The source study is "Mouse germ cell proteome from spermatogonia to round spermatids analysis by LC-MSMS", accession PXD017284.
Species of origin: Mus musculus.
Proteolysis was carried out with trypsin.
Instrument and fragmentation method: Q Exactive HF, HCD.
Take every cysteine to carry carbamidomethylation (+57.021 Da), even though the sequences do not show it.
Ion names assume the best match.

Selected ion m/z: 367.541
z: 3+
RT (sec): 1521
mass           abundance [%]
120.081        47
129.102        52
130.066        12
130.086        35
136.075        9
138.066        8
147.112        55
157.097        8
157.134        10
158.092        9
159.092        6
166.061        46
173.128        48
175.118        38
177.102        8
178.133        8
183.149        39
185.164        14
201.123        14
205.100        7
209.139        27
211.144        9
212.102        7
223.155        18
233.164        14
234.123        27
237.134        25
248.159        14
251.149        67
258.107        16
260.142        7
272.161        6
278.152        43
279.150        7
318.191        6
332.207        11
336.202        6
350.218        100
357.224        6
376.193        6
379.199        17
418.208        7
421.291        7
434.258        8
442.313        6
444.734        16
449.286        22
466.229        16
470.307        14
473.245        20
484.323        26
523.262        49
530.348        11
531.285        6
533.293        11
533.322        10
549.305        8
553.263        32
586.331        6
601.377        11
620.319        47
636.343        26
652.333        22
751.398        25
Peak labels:
  129.102 y1-H2O
  130.086 y1-NH3
  147.112 y1
  185.164 a2
  260.142 y2-H2O
  278.152 y2
  332.207 b3-H2O
  336.202 internal HVV
  350.218 b3
  379.199 y3
  421.291 a4
  444.734 y8++
  449.286 b4
  466.229 y4
  530.348 b5-H2O
  553.263 y5
  652.333 y6
  751.398 y7
Putative peptide: VIHVVSSTMK 0.99
Modified residues: none
Formula: C48H85N13O14S
Cleavages seen: 8 of 9
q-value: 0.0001
Protein match: SHC SH2 domain-binding protein 1 (Shcbp1, Q9Z179)
Position in protein: 331-340
Protein's organism: Mus musculus
Order not fixed by the main ion series: V1-I2